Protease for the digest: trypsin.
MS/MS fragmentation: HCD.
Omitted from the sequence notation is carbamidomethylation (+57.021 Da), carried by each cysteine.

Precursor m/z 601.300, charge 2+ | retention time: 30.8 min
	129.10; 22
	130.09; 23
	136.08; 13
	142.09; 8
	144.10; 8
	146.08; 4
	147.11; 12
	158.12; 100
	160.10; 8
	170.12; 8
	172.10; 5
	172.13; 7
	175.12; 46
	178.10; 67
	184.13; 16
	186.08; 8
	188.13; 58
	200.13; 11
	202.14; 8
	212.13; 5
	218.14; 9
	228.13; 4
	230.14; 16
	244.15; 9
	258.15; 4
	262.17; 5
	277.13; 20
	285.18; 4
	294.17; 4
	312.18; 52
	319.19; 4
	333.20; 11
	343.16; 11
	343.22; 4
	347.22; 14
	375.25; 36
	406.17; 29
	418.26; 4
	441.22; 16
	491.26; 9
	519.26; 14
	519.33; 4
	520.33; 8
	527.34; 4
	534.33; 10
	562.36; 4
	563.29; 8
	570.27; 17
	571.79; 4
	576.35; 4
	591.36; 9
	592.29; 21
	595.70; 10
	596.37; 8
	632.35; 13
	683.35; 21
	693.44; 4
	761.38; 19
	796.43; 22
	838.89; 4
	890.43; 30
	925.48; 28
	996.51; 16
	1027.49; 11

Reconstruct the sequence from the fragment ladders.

At charge 2+, a precursor m/z of 601.300 gives a neutral mass of 1200.585 Da.

y series, read from the C-terminus, starting from water plus a proton (19.018):
y1 175.12: +156.10 = R
y2 312.18: +137.06 = H
y3 441.22: +129.04 = E
y4 570.27: +129.05 = E
y5 683.35: +113.08 = L/I
y6 796.43: +113.08 = L/I
y7 925.48: +129.05 = E
y8 996.51: +71.03 = A
Mass difference, last y ion to MH+: 205.08 = Y with the terminal +42.01

b series read N-terminus first; origin at a proton (1.007):
b ion 761.38: +760.37 = unidentified residues
b ion 890.43: +129.05 = E
b ion 1027.49: +137.06 = H
Subtract the last b ion from the whole peptide (MH+, less water): 156.09 = R

So the match is (+42.01)-YAELLEEHR, and its mass works out to 1200.578 Da. Telling L from I takes more than these masses.

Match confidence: probable
Fragment matches: 175.12 = y1, 312.18 = y2, 441.22 = y3, 570.27 = y4, 683.35 = y5, 796.43 = y6, 925.48 = y7, 996.51 = y8, 761.38 = b6, 890.43 = b7, 1027.49 = b8, 294.17 = y2-H2O, 592.29 = precursor-H2O++, 136.08 = imm. Y